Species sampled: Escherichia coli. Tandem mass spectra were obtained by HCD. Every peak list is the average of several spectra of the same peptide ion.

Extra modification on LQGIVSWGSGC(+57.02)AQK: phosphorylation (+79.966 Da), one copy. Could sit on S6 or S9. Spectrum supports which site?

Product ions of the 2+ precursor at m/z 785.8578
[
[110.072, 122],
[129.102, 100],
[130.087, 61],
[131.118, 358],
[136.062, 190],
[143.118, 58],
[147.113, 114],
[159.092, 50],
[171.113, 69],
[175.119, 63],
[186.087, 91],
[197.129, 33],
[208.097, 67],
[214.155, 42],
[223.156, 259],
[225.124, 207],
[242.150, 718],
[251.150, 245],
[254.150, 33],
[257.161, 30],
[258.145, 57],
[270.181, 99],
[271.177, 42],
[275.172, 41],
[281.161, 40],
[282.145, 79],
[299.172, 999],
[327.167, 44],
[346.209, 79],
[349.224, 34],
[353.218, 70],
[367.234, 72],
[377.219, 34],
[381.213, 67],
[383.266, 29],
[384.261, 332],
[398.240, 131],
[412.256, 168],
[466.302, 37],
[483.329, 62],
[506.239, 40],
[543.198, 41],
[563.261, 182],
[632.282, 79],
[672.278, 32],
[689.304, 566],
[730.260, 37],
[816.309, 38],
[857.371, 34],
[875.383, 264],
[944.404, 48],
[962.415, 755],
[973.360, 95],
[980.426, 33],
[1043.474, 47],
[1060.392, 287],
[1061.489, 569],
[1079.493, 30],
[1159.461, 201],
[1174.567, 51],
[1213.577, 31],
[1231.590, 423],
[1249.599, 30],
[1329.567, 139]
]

The modified site is S9, giving LQGIVSWGS(+79.97)GC(+57.02)AQK. With the modification on S9 there is a fit to y6 at 730.260 and y8 at 973.360; with it on S6 there is not.

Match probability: 0.99
Annotation: y1-H2O 129.10, y1-NH3 130.09, int. GI-CO 143.12, y1 147.11, immonium W 159.09, int. GI 171.11, int. QG 186.09, a2 214.16, b2-NH3 225.12, b2 242.15, y2-H2O 257.16, y2-NH3 258.15, int. GIV 270.18, a3 271.18, y2 275.17, b3-H2O 281.16, b3-NH3 282.15, b3 299.17, y3 346.21, a4 384.26, int. QGIV 398.24, b4 412.26, y4 506.24, y5 563.26, y6-H3PO4 632.28, y7-H3PO4 689.30, y6 730.26, y8-H3PO4 875.38, y9-H3PO4 962.42, y8 973.36, y9 1060.39, y10-H3PO4 1061.49, y10 1159.46, y11-H3PO4 1174.57, y12-H3PO4 1231.59, y12 1329.57